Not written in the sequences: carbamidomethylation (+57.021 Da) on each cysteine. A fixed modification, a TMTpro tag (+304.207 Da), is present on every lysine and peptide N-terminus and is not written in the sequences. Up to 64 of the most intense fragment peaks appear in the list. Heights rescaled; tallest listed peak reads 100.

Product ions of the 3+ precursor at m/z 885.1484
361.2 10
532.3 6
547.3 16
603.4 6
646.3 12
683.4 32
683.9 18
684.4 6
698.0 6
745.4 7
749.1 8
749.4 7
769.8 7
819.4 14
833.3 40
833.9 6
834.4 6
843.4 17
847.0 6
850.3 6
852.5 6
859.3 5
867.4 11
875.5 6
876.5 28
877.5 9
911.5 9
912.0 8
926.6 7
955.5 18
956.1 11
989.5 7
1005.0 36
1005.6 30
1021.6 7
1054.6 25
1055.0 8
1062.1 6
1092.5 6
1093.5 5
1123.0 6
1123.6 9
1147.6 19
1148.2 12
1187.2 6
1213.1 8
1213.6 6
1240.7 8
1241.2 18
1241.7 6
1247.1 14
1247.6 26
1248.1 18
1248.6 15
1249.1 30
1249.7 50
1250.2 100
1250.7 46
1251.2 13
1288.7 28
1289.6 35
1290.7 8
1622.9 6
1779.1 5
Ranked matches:
- GGLAGTDGKPVAAFWSSGPNR, high, 90%
Calculated monoisotopic mass: 2652.4269 Da | Bond coverage: 6 of 20 | Organism: Streptomyces formicae | Neutral mass: 2652.423 Da
Assigned peaks: b3 (532.3), y10^2 (547.3), b4 (603.4), b9^2 (683.4), b13-18^2 (843.4), b7 (876.5), b7 M+1 (877.5), y9 (1021.6), y10 (1092.5), y10 M+1 (1093.5), y12 (1288.7)

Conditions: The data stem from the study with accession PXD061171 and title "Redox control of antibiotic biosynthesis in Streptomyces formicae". The sample under study is from Streptomyces formicae. Experimental condition: material: whole-cell biomass; medium: SFM agar; time: 5 days growth. Digestion of the proteins employed trypsin. MS2 spectra: CID, acquired on Orbitrap Eclipse. Fragment masses are of low resolution, good to about 0.5 m/z.